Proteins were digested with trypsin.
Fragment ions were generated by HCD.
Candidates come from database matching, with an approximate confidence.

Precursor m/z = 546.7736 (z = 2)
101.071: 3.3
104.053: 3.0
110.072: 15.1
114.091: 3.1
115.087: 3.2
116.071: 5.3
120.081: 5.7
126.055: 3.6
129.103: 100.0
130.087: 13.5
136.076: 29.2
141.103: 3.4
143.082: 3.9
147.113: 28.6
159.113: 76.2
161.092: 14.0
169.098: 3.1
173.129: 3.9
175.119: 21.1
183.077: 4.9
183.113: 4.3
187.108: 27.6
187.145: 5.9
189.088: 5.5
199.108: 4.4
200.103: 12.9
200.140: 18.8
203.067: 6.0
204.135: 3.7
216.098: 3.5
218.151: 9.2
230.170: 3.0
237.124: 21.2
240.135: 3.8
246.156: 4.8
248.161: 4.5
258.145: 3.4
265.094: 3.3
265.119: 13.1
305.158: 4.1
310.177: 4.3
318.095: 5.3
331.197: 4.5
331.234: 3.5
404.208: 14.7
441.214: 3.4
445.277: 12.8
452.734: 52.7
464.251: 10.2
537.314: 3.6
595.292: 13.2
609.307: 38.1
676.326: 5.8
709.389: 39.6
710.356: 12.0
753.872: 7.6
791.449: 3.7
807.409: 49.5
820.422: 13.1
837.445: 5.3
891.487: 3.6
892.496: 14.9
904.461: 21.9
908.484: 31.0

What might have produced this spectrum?
- TSPPTPAMYK, 0.99

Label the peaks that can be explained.
imm. M	104.053
y1-H2O	129.103
y1-NH3	130.087
imm. Y	136.076
y1	147.113
a2	161.092
b2	189.088
a3	258.145
y5(2+)	305.158
y2	310.177
y7(2+)	404.208
y3	441.214
y8(2+)	452.734
int PPTPA	464.251
int PPTPAM	595.292
y5	609.307
y6	710.356
y7	807.409
y8	904.461

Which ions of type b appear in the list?
b2.

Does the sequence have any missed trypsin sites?
It has none.